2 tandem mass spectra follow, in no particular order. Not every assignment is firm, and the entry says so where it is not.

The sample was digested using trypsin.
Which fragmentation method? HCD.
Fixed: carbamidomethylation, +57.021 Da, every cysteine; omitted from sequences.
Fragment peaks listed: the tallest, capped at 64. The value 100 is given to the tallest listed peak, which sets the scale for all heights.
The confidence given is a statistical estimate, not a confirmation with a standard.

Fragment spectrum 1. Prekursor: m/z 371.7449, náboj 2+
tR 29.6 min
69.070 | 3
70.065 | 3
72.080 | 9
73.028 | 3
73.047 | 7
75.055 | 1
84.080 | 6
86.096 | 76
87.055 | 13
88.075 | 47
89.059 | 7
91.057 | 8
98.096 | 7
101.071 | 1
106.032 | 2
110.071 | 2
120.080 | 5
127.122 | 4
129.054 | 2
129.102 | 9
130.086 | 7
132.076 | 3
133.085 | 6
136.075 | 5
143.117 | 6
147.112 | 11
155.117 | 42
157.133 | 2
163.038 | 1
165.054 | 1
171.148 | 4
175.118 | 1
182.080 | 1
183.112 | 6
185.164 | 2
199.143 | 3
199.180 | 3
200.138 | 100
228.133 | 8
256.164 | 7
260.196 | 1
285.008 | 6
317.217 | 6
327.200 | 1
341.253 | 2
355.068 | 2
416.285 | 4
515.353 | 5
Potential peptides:
* NLVVIGK (75%)
What each peak is:
a2 200.138
immonium L/I 86.096
a1 87.055
y1 147.112
y1-H2O 129.102
immonium V 72.080
b2 228.133
y1-NH3 130.086
immonium K-NH3 84.080
y3 317.217
y5 515.353
internal-VV-CO 171.148
y4 416.285
internal-VV 199.143
b3 327.200

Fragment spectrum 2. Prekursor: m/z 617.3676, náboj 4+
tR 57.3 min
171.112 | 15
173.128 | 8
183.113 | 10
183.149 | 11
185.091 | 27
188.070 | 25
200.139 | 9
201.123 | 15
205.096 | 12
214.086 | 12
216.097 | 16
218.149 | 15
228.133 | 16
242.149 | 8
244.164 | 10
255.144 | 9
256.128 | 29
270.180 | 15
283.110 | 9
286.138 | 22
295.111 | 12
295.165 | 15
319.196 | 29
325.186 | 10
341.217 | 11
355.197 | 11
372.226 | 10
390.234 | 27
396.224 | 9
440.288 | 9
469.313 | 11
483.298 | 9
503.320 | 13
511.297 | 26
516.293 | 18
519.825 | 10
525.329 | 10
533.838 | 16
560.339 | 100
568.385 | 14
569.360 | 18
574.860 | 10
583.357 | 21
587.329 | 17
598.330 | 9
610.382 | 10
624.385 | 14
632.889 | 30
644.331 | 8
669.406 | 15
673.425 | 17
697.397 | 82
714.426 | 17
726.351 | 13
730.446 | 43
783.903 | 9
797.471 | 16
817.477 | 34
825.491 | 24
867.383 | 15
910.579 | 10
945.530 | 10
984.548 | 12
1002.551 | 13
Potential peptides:
* [+42.0106]-AAAVRSVKGLVAVVTGGASGLGLATAK (99%)
Mass error: +3.4 ppm
Order not shown by the fragments: A1-A2, G9-A12, V14-T15, G17-A18, A26-K27
What each peak is:
y6 560.339
b7 697.397
y8 730.446
y9 817.477
b13++ 632.889
y3 319.196
b3 256.128
b2 185.091
y4 390.234
b5 511.297
b8 825.491
b12++ 583.357
y7 673.425
internal-TGG 216.097
a3 228.133
internal-AV 171.112
internal-GLV 270.180
a7 669.406
y2-NH3 201.123
y2 218.149
y12 1002.551
y5 503.320
y12-H2O 984.548
internal-GLVA 341.217
b4 355.197
y11 945.530
y4-H2O 372.226
y2-H2O 200.139
b6 598.330
internal-AAV 242.149